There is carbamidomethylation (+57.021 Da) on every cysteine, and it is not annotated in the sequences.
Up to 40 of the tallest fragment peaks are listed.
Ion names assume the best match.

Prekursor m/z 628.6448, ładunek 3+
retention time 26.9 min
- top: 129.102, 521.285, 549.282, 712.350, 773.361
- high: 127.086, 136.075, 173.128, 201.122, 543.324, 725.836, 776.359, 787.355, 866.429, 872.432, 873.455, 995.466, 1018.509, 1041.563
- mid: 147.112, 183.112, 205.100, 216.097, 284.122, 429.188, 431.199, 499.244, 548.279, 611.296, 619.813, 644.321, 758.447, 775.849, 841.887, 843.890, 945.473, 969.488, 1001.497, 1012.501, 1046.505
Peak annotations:
y1 147.112
y5 549.282
y6 712.350
y8 1012.501
b6 644.321
b7 773.361
b8 872.432
b13(2+) 776.359
y1-H2O 129.102
y7-NH3 866.429
y8-NH3 995.466
imm Y 136.075
Ranked matches: {"LKGTEDEVEK[+43.0058]YSESVK": "90%"}
Chemical formula: C80H130N20O32; Monoisotopic mass: 1882.9160 Da; Matched intensity: 39%; Backbone bonds with an ion: 7 of 15; Protein match: Tropomyosin beta chain (TPM2, P07951); Observed mass: 1882.913 Da; Stretches of unproven order: L1-D6, E9-K10, S12-E13, S14-V15

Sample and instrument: Origin (species): Homo sapiens. Proteomic analysis of colon biopsy tissue from ulcerative colitis patients, comparing responders and non-responders to infliximab, and severe versus mild disease without infliximab history. The aim is to identify candidate drug targets and predictors of non-response to infliximab. Sample conditions: material: colon biopsy tissue; clinical group: severe ulcerative colitis; treatment: none (no infliximab history). Cleavage enzyme: trypsin. Data were collected with HCD fragmentation on Orbitrap Exploris 480.